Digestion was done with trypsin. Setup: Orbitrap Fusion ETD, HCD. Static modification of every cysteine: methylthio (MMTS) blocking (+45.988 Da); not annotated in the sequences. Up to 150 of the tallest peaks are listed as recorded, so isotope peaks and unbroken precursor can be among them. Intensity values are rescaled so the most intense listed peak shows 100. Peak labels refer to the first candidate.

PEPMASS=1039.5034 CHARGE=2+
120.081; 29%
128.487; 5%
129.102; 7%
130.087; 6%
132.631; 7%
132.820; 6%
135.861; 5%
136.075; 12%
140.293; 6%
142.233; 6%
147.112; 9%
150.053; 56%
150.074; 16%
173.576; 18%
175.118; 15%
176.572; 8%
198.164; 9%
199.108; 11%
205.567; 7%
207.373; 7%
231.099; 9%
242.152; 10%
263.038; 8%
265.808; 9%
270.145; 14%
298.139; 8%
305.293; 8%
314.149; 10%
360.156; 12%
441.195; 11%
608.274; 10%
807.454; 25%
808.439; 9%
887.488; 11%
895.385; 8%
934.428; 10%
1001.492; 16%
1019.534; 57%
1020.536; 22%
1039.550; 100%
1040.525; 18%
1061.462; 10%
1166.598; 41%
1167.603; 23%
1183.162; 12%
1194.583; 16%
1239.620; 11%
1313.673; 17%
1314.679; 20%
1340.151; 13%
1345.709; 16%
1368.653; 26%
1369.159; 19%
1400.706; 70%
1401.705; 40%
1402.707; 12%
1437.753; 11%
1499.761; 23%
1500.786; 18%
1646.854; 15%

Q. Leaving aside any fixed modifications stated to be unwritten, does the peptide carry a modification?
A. No reportable modification.

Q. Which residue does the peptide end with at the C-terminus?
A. Arginine (R)

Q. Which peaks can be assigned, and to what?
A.
175.118: y1 +R
807.454: y6
1019.534: y8 +PD
1166.598: y9 +F
1313.673: y10 +F
1400.706: y11 +S
1499.761: y12 +V
1646.854: y13 +F
895.385: b8-17
360.156: internal FPD
120.081: Imm-F
1020.536: y8 isotope
1167.603: y9 isotope
1314.679: y10 isotope
1401.705: y11 isotope
1402.707: y11 2nd isotope

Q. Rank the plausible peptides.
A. NSTEFVSFFPDFVWTVR
Confidence in the match: high

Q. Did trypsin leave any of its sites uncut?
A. Zero.

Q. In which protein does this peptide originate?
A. Guanylate-binding protein 4 (Gbp4, A4UUI3), residues 171 to 187 (other genes whose proteins hold it: 5).

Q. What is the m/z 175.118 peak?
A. At m/z 175.118: y1, corresponding to the last residue (R), charge 1+.

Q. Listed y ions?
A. y1, y6, y8, y9, y10, y11, y12 and y13.